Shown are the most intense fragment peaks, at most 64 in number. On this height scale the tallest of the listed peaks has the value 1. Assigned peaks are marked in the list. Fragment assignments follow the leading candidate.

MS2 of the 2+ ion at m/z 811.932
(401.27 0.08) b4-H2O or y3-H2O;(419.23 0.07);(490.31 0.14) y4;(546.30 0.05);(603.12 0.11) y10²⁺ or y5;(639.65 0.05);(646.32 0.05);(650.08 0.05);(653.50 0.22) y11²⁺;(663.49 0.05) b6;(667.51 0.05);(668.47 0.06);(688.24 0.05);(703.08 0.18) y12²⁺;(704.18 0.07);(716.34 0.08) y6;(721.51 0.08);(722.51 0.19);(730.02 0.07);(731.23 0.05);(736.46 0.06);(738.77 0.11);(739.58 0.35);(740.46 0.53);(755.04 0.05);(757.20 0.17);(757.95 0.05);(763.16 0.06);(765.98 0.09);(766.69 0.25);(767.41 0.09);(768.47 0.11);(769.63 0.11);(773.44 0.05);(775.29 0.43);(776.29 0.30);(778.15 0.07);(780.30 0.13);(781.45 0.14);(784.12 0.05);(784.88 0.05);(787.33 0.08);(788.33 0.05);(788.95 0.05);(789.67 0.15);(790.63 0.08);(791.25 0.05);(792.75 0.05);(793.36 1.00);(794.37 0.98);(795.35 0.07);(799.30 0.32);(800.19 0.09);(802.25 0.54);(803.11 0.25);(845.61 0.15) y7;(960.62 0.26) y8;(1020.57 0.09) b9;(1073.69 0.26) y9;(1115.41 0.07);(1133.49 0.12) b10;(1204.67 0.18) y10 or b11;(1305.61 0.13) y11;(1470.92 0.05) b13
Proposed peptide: AFVTMLDELLAEHK(+6)
Match probability: 0.99
Runners-up: none
Modifications: a heavy SILAC label on K14
Share of listed intensity explained: 21%
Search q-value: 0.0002
Protein match: Cytochrome P450 (Cyp2d22, Q9JKY7)
Organism: Mus musculus
Residues the ladder does not order: A1-F2, T4-M5, A11-H13

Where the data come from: Sample species: Mus musculus. Recorded for this sample: strain: TtT/GF; material: cultured cells; silac mix: vehicle (light) and SB431542 TGFβ receptor I inhibitor (heavy); fraction: fraction 5. Enzyme: trypsin. Which instrument? LTQ Orbitrap. Low-resolution MS/MS; allow 0.5 m/z on fragment masses.